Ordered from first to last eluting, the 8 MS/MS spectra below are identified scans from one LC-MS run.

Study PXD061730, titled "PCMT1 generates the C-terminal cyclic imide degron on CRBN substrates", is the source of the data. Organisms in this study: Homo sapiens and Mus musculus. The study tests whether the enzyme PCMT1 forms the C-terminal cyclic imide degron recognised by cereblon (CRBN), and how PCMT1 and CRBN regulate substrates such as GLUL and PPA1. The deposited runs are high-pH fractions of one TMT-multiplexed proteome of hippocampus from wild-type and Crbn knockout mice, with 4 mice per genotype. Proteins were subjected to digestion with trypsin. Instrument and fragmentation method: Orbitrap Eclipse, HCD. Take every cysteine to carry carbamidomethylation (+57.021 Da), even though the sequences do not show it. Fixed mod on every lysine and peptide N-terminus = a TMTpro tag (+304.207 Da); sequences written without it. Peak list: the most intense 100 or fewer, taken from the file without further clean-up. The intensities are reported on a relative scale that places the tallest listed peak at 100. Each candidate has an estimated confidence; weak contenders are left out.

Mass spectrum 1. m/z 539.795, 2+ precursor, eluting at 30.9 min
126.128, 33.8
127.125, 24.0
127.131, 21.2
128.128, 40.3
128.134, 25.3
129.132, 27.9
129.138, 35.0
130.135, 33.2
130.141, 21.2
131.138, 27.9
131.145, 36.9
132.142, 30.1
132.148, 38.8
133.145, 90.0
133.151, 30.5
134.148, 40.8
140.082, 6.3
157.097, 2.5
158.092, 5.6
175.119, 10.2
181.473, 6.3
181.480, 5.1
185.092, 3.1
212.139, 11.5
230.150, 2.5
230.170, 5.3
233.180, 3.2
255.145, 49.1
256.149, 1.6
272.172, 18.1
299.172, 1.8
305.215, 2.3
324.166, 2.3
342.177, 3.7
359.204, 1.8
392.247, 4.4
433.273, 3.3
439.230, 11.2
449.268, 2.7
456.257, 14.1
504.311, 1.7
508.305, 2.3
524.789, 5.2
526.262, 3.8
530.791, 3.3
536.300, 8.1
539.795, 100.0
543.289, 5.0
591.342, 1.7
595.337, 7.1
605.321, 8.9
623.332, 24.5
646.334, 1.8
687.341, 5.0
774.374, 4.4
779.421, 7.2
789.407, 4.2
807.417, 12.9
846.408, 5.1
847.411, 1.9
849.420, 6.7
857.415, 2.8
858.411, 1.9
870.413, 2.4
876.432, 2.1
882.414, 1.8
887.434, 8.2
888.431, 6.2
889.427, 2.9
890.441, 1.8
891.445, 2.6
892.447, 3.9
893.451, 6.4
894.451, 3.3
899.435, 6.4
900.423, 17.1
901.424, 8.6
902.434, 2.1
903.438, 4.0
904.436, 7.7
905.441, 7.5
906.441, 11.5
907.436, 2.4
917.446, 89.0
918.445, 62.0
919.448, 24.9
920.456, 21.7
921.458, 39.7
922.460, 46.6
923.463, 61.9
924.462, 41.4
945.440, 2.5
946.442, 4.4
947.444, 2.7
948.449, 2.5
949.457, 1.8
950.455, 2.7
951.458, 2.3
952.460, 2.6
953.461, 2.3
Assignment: SGSSPSPR
Assignment confidence: 0.99
Order not fixed by the main ion series: none
Explained peaks: 175.119 y1, 272.172 y2, 359.204 y3, 456.257 y4, 543.289 y5, 687.341 y7, 392.247 b1, 449.268 b2, 536.300 b3, 623.332 b4, 807.417 b6, 158.092 y1-17, 255.145 y2-17, 342.177 y3-17, 439.230 y4-17, 526.262 y5-17, 605.321 b4-18, 789.407 b6-18, 508.305 a3, 595.337 a4, 779.421 a6, 530.791 precursor-18^2, 539.795 precursor^2, 305.215 cleaved tag, 126.128 reporter ion, 127.125 reporter ion, 127.131 reporter ion, 128.128 reporter ion, 128.134 reporter ion, 129.132 reporter ion, 129.138 reporter ion, 130.135 reporter ion, 130.141 reporter ion, 131.138 reporter ion, 131.145 reporter ion, 132.142 reporter ion, 132.148 reporter ion, 133.145 reporter ion, 133.151 reporter ion, 134.148 reporter ion, 256.149 y2-17 M+1

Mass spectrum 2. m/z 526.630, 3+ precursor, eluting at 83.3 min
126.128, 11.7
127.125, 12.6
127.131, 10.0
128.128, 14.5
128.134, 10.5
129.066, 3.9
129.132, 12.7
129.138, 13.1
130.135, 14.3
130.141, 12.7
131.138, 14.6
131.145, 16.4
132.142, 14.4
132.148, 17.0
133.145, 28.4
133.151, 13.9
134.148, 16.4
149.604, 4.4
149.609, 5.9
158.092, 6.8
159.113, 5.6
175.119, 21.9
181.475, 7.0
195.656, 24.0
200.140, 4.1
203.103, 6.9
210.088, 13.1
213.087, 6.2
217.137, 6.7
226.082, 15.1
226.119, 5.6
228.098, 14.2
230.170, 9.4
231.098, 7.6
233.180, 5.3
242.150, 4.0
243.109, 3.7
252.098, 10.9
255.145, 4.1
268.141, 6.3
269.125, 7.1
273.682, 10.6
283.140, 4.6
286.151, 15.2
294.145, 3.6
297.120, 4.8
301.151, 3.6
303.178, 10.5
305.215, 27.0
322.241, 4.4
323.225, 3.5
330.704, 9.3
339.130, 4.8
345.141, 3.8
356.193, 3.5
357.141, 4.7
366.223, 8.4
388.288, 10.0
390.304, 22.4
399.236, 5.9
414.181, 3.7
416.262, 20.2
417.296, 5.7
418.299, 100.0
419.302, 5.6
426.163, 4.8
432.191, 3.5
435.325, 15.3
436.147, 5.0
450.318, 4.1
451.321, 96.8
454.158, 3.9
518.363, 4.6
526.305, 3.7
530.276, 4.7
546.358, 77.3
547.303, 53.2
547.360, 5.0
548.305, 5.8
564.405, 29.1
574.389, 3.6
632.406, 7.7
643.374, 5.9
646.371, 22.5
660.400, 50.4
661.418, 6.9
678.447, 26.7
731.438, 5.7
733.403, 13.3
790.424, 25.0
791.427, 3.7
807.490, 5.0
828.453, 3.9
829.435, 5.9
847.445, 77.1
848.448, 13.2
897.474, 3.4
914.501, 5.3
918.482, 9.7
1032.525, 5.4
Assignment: IQNAGGSVMIQR
Assignment confidence: 0.99
Order not fixed by the main ion series: none
Explained peaks: 175.119 y1, 303.178 y2, 416.262 y3, 547.303 y4, 646.371 y5, 733.403 y6, 790.424 y7, 847.445 y8, 918.482 y9, 1032.525 y10, 418.299 b1, 546.358 b2, 660.400 b3, 731.438 b4, 158.092 y1-17, 286.151 y2-17, 399.236 y3-17, 530.276 y4-17, 829.435 y8-18, 643.374 b3-17, 828.453 b6-17, 914.501 b7-18, 390.304 a1, 518.363 a2, 632.406 a3, 129.066 internal AG, 242.150 internal IQ, 243.109 internal QN, 301.151 internal GGSV, 305.215 cleaved tag, 126.128 reporter ion, 127.125 reporter ion, 127.131 reporter ion, 128.128 reporter ion, 128.134 reporter ion, 129.132 reporter ion, 129.138 reporter ion, 130.135 reporter ion, 130.141 reporter ion, 131.138 reporter ion, 131.145 reporter ion, 132.142 reporter ion, 132.148 reporter ion, 133.145 reporter ion, 133.151 reporter ion, 134.148 reporter ion, 419.302 b1 M+1, 547.360 b2 M+1, 548.305 y4 M+1, 791.427 y7 M+1, 848.448 y8 M+1

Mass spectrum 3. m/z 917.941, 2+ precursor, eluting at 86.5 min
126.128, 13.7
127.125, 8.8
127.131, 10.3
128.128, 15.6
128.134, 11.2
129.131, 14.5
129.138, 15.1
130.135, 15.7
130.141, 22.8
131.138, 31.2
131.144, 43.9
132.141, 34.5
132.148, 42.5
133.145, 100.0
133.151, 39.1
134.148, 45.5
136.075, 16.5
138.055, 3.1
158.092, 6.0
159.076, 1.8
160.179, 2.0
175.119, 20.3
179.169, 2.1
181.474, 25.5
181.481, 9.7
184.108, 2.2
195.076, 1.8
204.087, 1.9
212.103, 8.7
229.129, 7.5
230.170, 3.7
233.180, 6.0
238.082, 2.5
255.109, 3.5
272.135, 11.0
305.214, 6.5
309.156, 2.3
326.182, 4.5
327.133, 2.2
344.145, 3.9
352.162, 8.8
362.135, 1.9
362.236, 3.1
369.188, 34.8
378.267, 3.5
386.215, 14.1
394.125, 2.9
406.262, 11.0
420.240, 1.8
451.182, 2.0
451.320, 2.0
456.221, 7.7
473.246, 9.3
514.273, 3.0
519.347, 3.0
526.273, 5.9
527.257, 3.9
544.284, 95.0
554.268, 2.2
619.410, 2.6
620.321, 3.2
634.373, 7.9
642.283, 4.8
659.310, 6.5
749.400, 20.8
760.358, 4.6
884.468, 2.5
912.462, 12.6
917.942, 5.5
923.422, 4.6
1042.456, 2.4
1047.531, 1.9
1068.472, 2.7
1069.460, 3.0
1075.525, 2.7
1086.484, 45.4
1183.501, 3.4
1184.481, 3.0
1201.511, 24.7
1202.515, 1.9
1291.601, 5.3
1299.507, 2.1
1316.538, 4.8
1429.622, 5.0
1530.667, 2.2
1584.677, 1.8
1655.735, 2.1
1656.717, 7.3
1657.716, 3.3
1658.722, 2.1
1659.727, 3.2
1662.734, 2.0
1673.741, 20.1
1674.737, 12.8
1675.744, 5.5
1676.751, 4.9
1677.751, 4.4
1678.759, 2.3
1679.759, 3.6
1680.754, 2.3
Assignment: TLDDYYTDASPNR
Assignment confidence: 0.99
Order not fixed by the main ion series: P11-N12
Explained peaks: 175.119 y1, 386.215 y3, 473.246 y4, 544.284 y5, 659.310 y6, 760.358 y7, 923.422 y8, 1086.484 y9, 1201.511 y10, 1316.538 y11, 1429.622 y12, 406.262 b1, 519.347 b2, 634.373 b3, 749.400 b4, 912.462 b5, 1075.525 b6, 1291.601 b8, 158.092 y1-17, 272.135 y2-17, 369.188 y3-17, 456.221 y4-17, 526.273 y5-18, 527.257 y5-17, 642.283 y6-17, 1068.472 y9-18, 1069.460 y9-17, 1183.501 y10-18, 1184.481 y10-17, 1299.507 y11-17, 378.267 a1, 884.468 a5, 1047.531 a6, 917.942 precursor^2, 159.076 internal AS, 184.108 internal PN-28, 212.103 internal PN, 327.133 internal YY, 344.145 internal LDD, 394.125 internal DDY, 451.182 internal YTDA, 136.075 immonium Y, 305.214 cleaved tag, 126.128 reporter ion, 127.125 reporter ion, 127.131 reporter ion, 128.128 reporter ion, 128.134 reporter ion, 129.131 reporter ion, 129.138 reporter ion, 130.135 reporter ion, 130.141 reporter ion, 131.138 reporter ion, 131.144 reporter ion, 132.141 reporter ion, 132.148 reporter ion, 133.145 reporter ion, 133.151 reporter ion, 134.148 reporter ion, 1202.515 y10 M+1

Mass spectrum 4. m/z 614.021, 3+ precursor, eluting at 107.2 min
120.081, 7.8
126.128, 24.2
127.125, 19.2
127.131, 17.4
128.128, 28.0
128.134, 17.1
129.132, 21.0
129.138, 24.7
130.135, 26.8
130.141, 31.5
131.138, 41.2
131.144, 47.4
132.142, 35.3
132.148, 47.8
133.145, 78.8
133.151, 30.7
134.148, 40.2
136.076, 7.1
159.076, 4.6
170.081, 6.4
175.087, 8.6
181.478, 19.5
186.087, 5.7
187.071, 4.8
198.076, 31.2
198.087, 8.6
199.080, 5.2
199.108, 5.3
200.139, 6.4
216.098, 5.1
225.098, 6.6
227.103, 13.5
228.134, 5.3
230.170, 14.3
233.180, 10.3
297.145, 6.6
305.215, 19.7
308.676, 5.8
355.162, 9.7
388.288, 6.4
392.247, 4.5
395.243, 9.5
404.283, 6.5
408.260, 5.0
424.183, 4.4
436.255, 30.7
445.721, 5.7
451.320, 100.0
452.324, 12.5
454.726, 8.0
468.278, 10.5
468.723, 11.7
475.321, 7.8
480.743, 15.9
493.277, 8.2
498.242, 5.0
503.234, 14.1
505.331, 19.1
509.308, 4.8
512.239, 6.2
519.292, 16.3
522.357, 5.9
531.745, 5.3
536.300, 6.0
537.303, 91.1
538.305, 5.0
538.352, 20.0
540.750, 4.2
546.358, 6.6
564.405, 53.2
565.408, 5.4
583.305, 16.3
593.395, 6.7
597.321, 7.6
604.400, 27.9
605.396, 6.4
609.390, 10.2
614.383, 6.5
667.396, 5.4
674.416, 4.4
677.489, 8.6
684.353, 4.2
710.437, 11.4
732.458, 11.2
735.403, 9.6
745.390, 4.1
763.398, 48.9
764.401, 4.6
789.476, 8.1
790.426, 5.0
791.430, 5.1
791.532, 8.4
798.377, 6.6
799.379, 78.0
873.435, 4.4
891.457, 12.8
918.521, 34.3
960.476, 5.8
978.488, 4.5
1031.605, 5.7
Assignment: MTPEQSANLLK
Assignment confidence: 0.99
Order not fixed by the main ion series: P3-E4
Explained peaks: 451.320 y1, 564.405 y2, 677.489 y3, 791.532 y4, 436.255 b1, 537.303 b2, 763.398 b4, 891.457 b5, 978.488 b6, 519.292 b2-18, 745.390 b4-18, 960.476 b6-18, 408.260 a1, 509.308 a2, 735.403 a4, 355.162 internal PEQ, 305.215 cleaved tag, 126.128 reporter ion, 127.125 reporter ion, 127.131 reporter ion, 128.128 reporter ion, 128.134 reporter ion, 129.132 reporter ion, 129.138 reporter ion, 130.135 reporter ion, 130.141 reporter ion, 131.138 reporter ion, 131.144 reporter ion, 132.142 reporter ion, 132.148 reporter ion, 133.145 reporter ion, 133.151 reporter ion, 134.148 reporter ion, 452.324 y1 M+1, 538.305 b2 M+1, 565.408 y2 M+1, 764.401 b4 M+1
Probably mixed in: SLVQGELVTASK, 3+, precursor 614.04. Ions: 505.331 b2, 538.352 y2, 604.400 b3, 609.390 y3, 710.437 y4, 732.458 b4, 789.476 b5, 918.521 b6, 1031.605 b7

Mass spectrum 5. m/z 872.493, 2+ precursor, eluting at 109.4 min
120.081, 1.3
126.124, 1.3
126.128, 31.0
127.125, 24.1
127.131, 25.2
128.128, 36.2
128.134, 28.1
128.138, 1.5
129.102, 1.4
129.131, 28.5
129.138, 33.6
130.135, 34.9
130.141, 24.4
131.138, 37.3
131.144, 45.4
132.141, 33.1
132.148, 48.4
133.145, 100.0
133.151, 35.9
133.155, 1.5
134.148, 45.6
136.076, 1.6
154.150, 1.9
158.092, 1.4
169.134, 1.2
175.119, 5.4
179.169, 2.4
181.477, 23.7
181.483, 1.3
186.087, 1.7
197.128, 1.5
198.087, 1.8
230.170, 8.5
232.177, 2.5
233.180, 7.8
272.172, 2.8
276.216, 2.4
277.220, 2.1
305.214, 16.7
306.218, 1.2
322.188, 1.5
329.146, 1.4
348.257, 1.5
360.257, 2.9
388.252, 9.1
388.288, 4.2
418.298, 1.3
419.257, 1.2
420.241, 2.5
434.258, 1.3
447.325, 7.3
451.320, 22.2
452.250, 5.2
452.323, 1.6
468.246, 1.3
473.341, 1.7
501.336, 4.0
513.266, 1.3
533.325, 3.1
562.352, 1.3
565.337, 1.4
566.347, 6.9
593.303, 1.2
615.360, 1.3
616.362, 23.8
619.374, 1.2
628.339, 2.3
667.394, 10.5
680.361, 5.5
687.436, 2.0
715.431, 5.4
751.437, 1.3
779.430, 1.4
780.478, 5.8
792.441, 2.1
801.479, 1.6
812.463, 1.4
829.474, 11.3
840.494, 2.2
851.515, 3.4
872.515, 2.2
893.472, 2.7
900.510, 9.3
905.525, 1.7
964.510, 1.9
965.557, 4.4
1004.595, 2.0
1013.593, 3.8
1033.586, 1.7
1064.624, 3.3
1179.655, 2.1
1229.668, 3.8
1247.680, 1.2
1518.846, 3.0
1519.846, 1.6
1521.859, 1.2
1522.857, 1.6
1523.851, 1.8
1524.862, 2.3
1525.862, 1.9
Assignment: M[+15.9949]IDVNALTDK
Assignment confidence: 0.99
Order not fixed by the main ion series: none
Explained peaks: 451.320 y1, 566.347 y2, 667.394 y3, 780.478 y4, 851.515 y5, 965.557 y6, 1064.624 y7, 1179.655 y8, 452.250 b1, 565.337 b2, 680.361 b3, 779.430 b4, 893.472 b5, 964.510 b6, 501.336 b2-64, 616.362 b3-64, 715.431 b4-64, 829.474 b5-64, 900.510 b6-64, 1013.593 b7-64, 1229.668 b9-64, 751.437 a4, 840.494 precursor-64^2, 329.146 internal DVN, 305.214 cleaved tag, 126.124 reporter ion, 126.128 reporter ion, 127.125 reporter ion, 127.131 reporter ion, 128.128 reporter ion, 128.134 reporter ion, 128.138 reporter ion, 129.131 reporter ion, 129.138 reporter ion, 130.135 reporter ion, 130.141 reporter ion, 131.138 reporter ion, 131.144 reporter ion, 132.141 reporter ion, 132.148 reporter ion, 133.145 reporter ion, 133.151 reporter ion, 133.155 reporter ion, 134.148 reporter ion, 306.218 cleaved tag M+1, 452.323 y1 M+1

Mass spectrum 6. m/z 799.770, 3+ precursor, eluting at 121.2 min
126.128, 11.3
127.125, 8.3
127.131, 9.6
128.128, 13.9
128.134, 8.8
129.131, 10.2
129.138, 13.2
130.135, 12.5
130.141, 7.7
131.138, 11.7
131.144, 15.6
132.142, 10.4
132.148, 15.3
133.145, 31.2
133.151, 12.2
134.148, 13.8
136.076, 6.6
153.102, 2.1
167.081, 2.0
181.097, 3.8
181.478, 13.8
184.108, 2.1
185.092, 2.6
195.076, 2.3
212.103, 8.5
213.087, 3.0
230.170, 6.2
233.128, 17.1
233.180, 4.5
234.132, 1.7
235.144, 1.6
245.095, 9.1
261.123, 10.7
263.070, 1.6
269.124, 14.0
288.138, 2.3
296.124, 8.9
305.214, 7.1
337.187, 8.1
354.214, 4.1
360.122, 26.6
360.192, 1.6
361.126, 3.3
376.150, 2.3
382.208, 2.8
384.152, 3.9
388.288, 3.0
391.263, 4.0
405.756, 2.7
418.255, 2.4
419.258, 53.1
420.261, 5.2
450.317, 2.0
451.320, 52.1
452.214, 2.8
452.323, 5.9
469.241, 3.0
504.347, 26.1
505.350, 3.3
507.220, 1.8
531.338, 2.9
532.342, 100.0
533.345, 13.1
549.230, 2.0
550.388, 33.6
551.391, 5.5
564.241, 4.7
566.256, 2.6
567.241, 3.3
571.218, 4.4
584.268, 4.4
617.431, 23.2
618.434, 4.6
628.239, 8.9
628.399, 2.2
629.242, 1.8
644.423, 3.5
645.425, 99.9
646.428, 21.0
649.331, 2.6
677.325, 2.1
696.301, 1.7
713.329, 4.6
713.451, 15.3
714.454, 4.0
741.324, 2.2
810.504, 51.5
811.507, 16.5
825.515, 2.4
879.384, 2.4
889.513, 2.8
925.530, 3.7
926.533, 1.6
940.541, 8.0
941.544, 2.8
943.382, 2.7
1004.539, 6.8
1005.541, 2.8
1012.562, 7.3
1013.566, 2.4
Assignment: NLIPM[+15.9949]DPNGLSDPYVK
Assignment confidence: 0.99
Order not fixed by the main ion series: P4-M5, P7-L10
Explained peaks: 451.320 y1, 550.388 y2, 713.451 y3, 810.504 y4, 405.756 y4^2, 925.530 y5, 1012.562 y6, 419.258 b1, 532.342 b2, 645.425 b3, 889.513 b5, 1004.539 b6, 628.399 b3-17, 825.515 b5-64, 940.541 b6-64, 391.263 a1, 504.347 a2, 617.431 a3, 184.108 internal PN-28, 185.092 internal DP-28, 212.103 internal PN, 213.087 internal DP, 233.128 internal PY-28, 245.095 internal PM[+15.9949], 261.123 internal PY, 263.070 internal M[+15.9949]D, 269.124 internal PNG, 360.122 internal PM[+15.9949]D, 360.192 internal PYV, 376.150 internal DPY, 382.208 internal PNGL, 384.152 internal DPNG, 469.241 internal PNGLS, 571.218 internal PM[+15.9949]DPN, 584.268 internal PNGLSD, 628.239 internal PM[+15.9949]DPNG, 136.076 immonium Y, 305.214 cleaved tag, 126.128 reporter ion, 127.125 reporter ion, 127.131 reporter ion, 128.128 reporter ion, 128.134 reporter ion, 129.131 reporter ion, 129.138 reporter ion, 130.135 reporter ion, 130.141 reporter ion, 131.138 reporter ion, 131.144 reporter ion, 132.142 reporter ion, 132.148 reporter ion, 133.145 reporter ion, 133.151 reporter ion, 134.148 reporter ion, 234.132 internal PY-28 M+1, 361.126 internal PM[+15.9949]D M+1, 420.261 b1 M+1, 452.323 y1 M+1, 505.350 a2 M+1, 533.345 b2 M+1, 551.391 y2 M+1, 618.434 a3 M+1, 629.242 internal PM[+15.9949]DPNG M+1, 646.428 b3 M+1, 714.454 y3 M+1, 811.507 y4 M+1, 926.533 y5 M+1, 941.544 b6-64 M+1, 1005.541 b6 M+1, 1013.566 y6 M+1

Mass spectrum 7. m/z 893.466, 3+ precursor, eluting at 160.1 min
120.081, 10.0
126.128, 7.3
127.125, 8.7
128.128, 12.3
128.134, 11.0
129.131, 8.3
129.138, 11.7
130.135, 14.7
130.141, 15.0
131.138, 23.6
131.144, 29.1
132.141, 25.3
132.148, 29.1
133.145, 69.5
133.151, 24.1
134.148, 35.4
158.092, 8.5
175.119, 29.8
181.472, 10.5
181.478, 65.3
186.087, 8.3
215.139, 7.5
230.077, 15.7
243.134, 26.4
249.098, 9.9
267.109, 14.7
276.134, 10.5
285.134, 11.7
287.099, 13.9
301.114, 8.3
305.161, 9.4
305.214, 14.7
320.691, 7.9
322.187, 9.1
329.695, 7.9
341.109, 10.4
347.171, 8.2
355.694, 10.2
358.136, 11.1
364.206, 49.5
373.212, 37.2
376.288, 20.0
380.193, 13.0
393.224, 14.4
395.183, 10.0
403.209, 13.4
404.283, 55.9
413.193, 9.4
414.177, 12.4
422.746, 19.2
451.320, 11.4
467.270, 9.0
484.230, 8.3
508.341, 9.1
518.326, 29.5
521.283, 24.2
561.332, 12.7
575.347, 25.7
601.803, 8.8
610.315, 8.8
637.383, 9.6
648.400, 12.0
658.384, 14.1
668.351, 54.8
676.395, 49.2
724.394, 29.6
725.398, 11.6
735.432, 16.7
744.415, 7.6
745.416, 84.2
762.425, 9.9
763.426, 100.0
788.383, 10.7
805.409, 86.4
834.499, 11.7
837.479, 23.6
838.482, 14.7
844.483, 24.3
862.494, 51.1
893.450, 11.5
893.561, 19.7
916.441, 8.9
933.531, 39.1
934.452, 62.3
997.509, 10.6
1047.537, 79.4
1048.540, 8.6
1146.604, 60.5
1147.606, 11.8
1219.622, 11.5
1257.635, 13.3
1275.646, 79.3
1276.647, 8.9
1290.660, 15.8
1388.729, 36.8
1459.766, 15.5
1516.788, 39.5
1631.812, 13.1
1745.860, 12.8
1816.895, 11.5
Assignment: VNGTSVANDGALEVLEHFQAFR
Assignment confidence: 0.99
Order not fixed by the main ion series: none
Explained peaks: 175.119 y1, 322.187 y2, 393.224 y3, 521.283 y4, 668.351 y5, 805.409 y6, 403.209 y6^2, 934.452 y7, 1047.537 y8, 1146.604 y9, 1275.646 y10, 1388.729 y11, 1459.766 y12, 1516.788 y13, 1631.812 y14, 1745.860 y15, 1816.895 y16, 404.283 b1, 518.326 b2, 575.347 b3, 676.395 b4, 763.426 b5, 862.494 b6, 933.531 b7, 1219.622 b10, 1290.660 b11, 158.092 y1-17, 305.161 y2-17, 788.383 y6-17, 916.441 y7-18, 1257.635 y10-18, 658.384 b4-18, 745.416 b5-18, 844.483 b6-18, 997.509 b17-17^2, 376.288 a1, 648.400 a4, 735.432 a5, 834.499 a6, 186.087 internal AN, 215.139 internal LE-28, 230.077 internal ND, 243.134 internal LE, 249.098 internal EH-18, 267.109 internal EH, 276.134 internal FQ, 285.134 internal HF, 287.099 internal NDG, 301.114 internal AND, 347.171 internal FQA, 358.136 internal ANDG, 380.193 internal LEH, 413.193 internal HFQ, 414.177 internal EHF, 484.230 internal HFQA, 120.081 immonium F, 305.214 cleaved tag, 126.128 reporter ion, 127.125 reporter ion, 128.128 reporter ion, 128.134 reporter ion, 129.131 reporter ion, 129.138 reporter ion, 130.135 reporter ion, 130.141 reporter ion, 131.138 reporter ion, 131.144 reporter ion, 132.141 reporter ion, 132.148 reporter ion, 133.145 reporter ion, 133.151 reporter ion, 134.148 reporter ion, 1048.540 y8 M+1, 1147.606 y9 M+1, 1276.647 y10 M+1

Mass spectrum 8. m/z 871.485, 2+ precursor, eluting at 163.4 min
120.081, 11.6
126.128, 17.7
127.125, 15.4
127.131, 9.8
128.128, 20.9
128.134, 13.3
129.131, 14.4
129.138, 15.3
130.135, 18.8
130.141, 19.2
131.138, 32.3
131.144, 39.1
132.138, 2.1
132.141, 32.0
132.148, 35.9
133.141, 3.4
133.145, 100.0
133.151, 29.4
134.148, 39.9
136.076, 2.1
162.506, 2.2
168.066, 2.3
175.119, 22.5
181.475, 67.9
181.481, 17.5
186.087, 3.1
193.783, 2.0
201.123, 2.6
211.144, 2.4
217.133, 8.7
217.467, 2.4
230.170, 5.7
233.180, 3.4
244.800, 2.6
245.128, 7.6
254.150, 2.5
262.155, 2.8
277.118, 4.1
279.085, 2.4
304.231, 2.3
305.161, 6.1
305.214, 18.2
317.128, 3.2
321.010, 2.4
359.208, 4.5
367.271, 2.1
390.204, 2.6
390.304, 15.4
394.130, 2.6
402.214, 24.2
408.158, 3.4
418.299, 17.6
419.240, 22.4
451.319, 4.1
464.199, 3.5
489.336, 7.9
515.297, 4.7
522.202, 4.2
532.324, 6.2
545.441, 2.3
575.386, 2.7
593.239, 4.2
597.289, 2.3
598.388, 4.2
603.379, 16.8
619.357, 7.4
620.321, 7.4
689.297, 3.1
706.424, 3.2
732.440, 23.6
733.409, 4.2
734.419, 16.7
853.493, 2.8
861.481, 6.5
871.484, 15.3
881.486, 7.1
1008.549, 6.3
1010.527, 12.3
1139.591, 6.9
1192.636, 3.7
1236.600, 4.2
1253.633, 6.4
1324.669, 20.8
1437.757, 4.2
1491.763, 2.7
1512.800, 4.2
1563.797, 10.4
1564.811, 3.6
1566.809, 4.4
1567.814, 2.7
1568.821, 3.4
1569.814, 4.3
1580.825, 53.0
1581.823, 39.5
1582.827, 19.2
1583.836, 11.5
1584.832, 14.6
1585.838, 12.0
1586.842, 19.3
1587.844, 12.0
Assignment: IANMFELSLPFR
Assignment confidence: 0.99
Order not fixed by the main ion series: P10-F11
Explained peaks: 175.119 y1, 419.240 y3, 532.324 y4, 619.357 y5, 732.440 y6, 861.481 y7, 1008.549 y8, 1139.591 y9, 1253.633 y10, 1324.669 y11, 418.299 b1, 489.336 b2, 603.379 b3, 734.419 b4, 881.486 b5, 1010.527 b6, 305.161 y2-17, 402.214 y3-17, 515.297 y4-17, 1236.600 y10-17, 1192.636 b8-18, 390.304 a1, 575.386 a3, 706.424 a4, 853.493 a5, 871.484 precursor^2, 186.087 internal AN, 201.123 internal LS, 211.144 internal LP, 217.133 internal PF-28, 245.128 internal PF, 277.118 internal FE, 317.128 internal ANM, 390.204 internal FEL, 408.158 internal MFE, 464.199 internal ANMF, 522.202 internal NMFE, 120.081 immonium F, 305.214 cleaved tag, 126.128 reporter ion, 127.125 reporter ion, 127.131 reporter ion, 128.128 reporter ion, 128.134 reporter ion, 129.131 reporter ion, 129.138 reporter ion, 130.135 reporter ion, 130.141 reporter ion, 131.138 reporter ion, 131.144 reporter ion, 132.138 reporter ion, 132.141 reporter ion, 132.148 reporter ion, 133.141 reporter ion, 133.145 reporter ion, 133.151 reporter ion, 134.148 reporter ion